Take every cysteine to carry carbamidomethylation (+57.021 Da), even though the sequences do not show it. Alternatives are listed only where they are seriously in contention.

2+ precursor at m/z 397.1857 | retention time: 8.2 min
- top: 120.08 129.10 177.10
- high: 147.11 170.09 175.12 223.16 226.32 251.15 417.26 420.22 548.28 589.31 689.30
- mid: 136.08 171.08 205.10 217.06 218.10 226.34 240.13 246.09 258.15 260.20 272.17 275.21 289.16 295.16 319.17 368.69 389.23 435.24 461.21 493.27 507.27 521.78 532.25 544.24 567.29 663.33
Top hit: NMQTSGR
Reliability: firm
PTMs: none
Theoretical neutral mass: 792.3548 Da
Explained intensity: 15%
Bond coverage: 4 of 6
Protein: Microtubule-associated protein RP/EB family member 3 (Mapre3, Q5XIT1)
Position in protein: 168-174
Measured neutral mass: 792.357 Da
Order not fixed by the main ion series: N1-M2, S5-G6
Fragment matches:
m/z 175.12: y(1)
m/z 218.10: a(2)
m/z 246.09: b(2)
m/z 319.17: y(3)
m/z 420.22: y(4)
m/z 548.28: y(5)

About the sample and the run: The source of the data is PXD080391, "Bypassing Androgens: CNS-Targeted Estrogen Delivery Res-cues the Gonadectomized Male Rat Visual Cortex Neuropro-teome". Biological source: Rattus norvegicus. Experimental condition: strain: Brown Norway; material: visual cortex. Cleaved with trypsin. These spectra were measured on Orbitrap Exploris 480.